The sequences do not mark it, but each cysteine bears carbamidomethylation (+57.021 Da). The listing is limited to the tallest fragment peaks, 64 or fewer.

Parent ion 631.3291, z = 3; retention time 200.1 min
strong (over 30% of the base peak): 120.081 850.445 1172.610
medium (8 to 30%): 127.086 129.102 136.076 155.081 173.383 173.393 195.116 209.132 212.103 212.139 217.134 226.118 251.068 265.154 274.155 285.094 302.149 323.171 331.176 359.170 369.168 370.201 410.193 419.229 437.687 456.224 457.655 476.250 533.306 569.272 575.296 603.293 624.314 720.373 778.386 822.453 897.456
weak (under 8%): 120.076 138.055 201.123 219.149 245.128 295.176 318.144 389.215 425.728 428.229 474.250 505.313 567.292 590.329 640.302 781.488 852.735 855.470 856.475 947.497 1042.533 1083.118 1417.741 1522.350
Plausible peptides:
* GPYPPGPLAPPQPFGPGFV	99%
Calculated mass: 1890.9669 Da
Explained intensity: 58%
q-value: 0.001
Measured neutral mass: 1890.965 Da
Residues whose order the peaks leave open: G1-P2, P4-G6, P7-A9, P11-Q12, P13-F14, P16-G17, F18-V19
Assignments:
120.081 → imm F
127.086 → a2
136.076 → imm Y
155.081 → b2
212.103 → int GPG
265.154 → y2
302.149 → int PFG
318.144 → b3
323.171 → int PPQ
359.170 → int FGPG
419.229 → y4
456.224 → int PFGPG
476.250 → y5
533.306 → int PPGPLA
567.292 → int PPQPF
569.272 → b6
603.293 → int PFGPGF
624.314 → int PPQPFG
720.373 → y7
822.453 → a9
850.445 → b9
947.497 → b10
1042.533 → y10
1172.610 → b12

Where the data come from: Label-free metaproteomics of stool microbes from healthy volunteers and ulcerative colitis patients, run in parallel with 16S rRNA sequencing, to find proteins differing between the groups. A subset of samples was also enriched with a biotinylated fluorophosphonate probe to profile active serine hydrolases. Sample conditions: organism: human gut microbiota; material: fecal microbes (stool). Digestion enzyme: trypsin. The measurements used Orbitrap Fusion as the mass spectrometer and HCD for fragmentation.